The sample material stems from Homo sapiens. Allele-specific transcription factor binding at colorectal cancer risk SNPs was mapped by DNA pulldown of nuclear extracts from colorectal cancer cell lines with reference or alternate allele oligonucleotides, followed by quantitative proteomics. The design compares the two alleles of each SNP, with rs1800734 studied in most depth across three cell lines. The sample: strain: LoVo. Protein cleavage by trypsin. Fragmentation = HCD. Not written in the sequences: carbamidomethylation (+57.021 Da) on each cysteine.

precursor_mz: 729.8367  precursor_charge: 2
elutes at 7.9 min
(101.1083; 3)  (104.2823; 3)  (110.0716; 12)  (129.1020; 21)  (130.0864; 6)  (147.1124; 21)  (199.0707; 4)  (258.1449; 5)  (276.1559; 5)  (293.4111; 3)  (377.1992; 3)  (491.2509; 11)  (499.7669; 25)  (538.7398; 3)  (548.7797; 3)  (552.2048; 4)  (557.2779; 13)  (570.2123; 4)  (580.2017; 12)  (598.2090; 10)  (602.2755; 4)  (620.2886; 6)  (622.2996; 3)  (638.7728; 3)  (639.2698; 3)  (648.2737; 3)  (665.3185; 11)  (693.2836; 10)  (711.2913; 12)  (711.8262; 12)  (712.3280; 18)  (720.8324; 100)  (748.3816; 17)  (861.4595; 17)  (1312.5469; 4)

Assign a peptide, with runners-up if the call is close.
ESEDHLKENTEK
Match confidence: 0.99
Could also be: -

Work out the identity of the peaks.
[(101.11, "imm. K"), (110.07, "imm. H"), (129.10, "y1-H2O"), (130.09, "y1-NH3"), (147.11, "y1"), (199.07, "b2-H2O"), (258.14, "y2-H2O"), (276.16, "y2"), (377.20, "y3"), (491.25, "y4"), (499.77, "y8^2"), (557.28, "y9^2"), (570.21, "a5"), (580.20, "b5-H2O"), (598.21, "b5"), (602.28, "y5-H2O"), (620.29, "y5"), (648.27, "b11-NH3^2"), (665.32, "y11^2"), (693.28, "b6-H2O"), (711.29, "b6"), (720.83, "precursor-H2O^2"), (748.38, "y6"), (861.46, "y7"), (1312.55, "b11")]